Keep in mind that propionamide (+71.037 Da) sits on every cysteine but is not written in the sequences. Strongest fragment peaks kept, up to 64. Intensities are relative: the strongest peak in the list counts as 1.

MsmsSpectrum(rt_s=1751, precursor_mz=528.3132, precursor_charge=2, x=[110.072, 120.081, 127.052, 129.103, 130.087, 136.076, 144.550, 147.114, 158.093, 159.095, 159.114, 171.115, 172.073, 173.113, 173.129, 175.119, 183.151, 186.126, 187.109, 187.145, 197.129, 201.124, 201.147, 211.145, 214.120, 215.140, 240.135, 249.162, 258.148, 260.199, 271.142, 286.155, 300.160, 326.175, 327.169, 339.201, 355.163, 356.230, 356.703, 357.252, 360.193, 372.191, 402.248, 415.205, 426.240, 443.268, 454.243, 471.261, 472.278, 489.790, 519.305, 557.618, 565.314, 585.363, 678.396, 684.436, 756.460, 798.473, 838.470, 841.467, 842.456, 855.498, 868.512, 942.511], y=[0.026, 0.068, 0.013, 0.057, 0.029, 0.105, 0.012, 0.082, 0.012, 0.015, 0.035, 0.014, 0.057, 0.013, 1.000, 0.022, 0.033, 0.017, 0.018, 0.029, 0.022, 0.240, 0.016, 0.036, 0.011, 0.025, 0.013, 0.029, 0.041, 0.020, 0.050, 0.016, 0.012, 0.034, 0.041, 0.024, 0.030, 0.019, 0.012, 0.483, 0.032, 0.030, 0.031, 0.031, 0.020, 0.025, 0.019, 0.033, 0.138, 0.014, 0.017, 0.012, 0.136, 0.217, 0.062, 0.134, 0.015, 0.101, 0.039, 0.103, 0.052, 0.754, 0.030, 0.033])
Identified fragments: y1 = 147.11; y2 = 260.20; y3 = 357.25; y4 = 472.28; y5 = 585.36; y6 = 684.44; y7 = 798.47; y8 = 855.50; b2 = 201.12; b3 = 258.15; b4 = 372.19; b5 = 471.26; y1-18 = 129.10; y1-17 = 130.09; y8-17 = 838.47; b3-18 = 240.14; b4-17 = 355.16; a2 = 173.13; p-18^2 = 519.31; internal-LG = 171.12; internal-GN = 172.07; internal-PL-28 = 183.15; internal-NV-28 = 186.13; internal-PL = 211.15; internal-NV = 214.12; internal-GNV = 271.14; internal-IDP = 326.18
Likeliest peptide: SLGNVIDPLK
Estimated confidence: secure, 99%
Mods: none
Molecular formula: C47H82N12O15
Matched intensity: 76%
Bonds covered: 8 of 9
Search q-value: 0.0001
Precursor neutral mass: 1054.612 Da

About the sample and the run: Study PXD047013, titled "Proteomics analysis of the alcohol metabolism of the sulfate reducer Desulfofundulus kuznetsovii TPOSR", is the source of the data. The sample was sourced from Desulfofundulus sp. TPOSR. Cell pellets sonicated in Tris-HCl, reduced (DTT), denatured (urea), alkylated (acrylamide), protein aggregation capture on magnetic beads, trypsin digestion, C8 cleanup; nanoLC C18 50 min gradient, Orbitrap Exploris 480 MS/MS, label-free quantification. Experimental condition: strain: TPOSR (DSM 110707); genome: GCF_011393055.1; material: cells; treatment: lactate (20 mM) as electron donor; time: mid-exponential phase. Protein digestion was performed with trypsin. Which instrument and fragmentation? Orbitrap Exploris 480 and HCD.